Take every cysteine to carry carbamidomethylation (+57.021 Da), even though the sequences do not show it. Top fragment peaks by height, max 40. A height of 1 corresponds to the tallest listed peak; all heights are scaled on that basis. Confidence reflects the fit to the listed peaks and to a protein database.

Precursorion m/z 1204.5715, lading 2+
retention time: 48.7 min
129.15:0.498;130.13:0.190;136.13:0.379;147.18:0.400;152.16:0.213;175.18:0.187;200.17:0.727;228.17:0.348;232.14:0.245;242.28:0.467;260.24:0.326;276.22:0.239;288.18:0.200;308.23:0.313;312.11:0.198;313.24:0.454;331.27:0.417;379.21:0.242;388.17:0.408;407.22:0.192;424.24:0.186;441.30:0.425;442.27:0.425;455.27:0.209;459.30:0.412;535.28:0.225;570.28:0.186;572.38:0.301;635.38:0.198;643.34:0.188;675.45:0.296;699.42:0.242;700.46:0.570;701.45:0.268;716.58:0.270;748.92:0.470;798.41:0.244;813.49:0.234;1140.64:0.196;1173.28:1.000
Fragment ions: 147.18 [y1+ +K], 260.24 [y2+ +I], 331.27 [y3+ +A], 459.30 [y4+ +Q], 572.38 [y5+ +I], 643.34 [y6+ +A], 700.46 [y7+ +G], 813.49 [y8+ +I], 228.17 [b2+ +NI], 388.17 [b3+ +C], 535.28 [b4+ +M[Oxidation]], 675.45 [b11++], 748.92 [b12++ +M[Oxidation]], 798.41 [b13++ +V], 129.15 [y1-H2O+], 242.28 [y2-H2O+], 313.24 [y3-H2O+], 441.30 [y4-H2O+], 200.17 [a2+], 136.13 [imm(Y)], 701.45 [y7+ isotope]
Suggested sequence: NICM[Oxidation]VYAHNDDM[Oxidation]VIGAIQAIK (99%)
Modified residues: oxidation on M4 and oxidation on M12; Monoisotopic mass: 2407.1334 Da; Matched intensity: 61%; Cleavages seen: 13 of 20; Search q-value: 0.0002; Species: Escherichia coli; Precursor neutral mass: 2407.128 Da; Residues whose order the peaks leave open: N1-I2, V5-D11

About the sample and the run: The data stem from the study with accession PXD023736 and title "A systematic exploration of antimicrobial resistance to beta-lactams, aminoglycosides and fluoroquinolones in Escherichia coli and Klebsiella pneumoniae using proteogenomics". Organism of origin: Escherichia coli. Overnight Mueller-Hinton II broth cultures pelleted; lysis in deoxycholate buffer with heat and sonication, reduction, alkylation, acetone precipitation, trypsin digestion; nano-LC C18 90-min gradient, Orbitrap Fusion Lumos DDA, HCD with ion trap MS/MS. Experimental condition: material: cell pellet; medium: Mueller-Hinton II broth; time: overnight culture. Protease: trypsin. Spectra from Orbitrap Fusion Lumos, fragmentation method HCD. MS2 resolution: low (0.5 m/z tolerance).